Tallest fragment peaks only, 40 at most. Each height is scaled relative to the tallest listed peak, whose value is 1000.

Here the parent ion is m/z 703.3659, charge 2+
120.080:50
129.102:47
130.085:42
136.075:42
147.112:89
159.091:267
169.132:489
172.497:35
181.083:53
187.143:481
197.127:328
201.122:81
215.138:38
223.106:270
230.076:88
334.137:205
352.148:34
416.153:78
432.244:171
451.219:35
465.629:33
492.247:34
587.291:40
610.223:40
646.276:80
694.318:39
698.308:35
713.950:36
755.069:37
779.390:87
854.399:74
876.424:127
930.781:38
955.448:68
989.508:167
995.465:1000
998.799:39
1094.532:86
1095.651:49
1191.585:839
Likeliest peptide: TIPVTDSSIMVDK
ID confidence: high
Other candidates: none
Modified residues: none
Monoisotopic mass: 1404.7170 Da
Precursor mass error: +0.2 ppm
Cleavages seen: 6 of 12
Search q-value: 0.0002
Stretches of unproven order: T1-I2, T5-D6, S7-I9, M10-D12
Fragment matches: y1 147.112, y4 492.247, y7 779.390, y9 995.465, y10 1094.532, y11 1191.585, b2 215.138, y1-H2O 129.102, y1-NH3 130.085, y11-H2O(2+) 587.291, b2-H2O 197.127, a2 187.143, internal-VT 201.122

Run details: Species: Arabidopsis thaliana. Co-immunoprecipitation with anti-YFP beads coupled to shotgun proteomics was used to identify proteins bound to the plastid protein MKIP1 in Arabidopsis lines expressing MKIP1-YFP, with untransformed wild-type (Col-0) plants as controls. Three independent experiments with multiple replicate plants were analysed separately. Sample conditions: strain: Col-0; extract: anti-YFP co-immunoprecipitate. Protease for the digest: trypsin. Source instrument: Q Exactive. Fragment peaks have been charge-reduced to 1+ wherever their charge could be determined.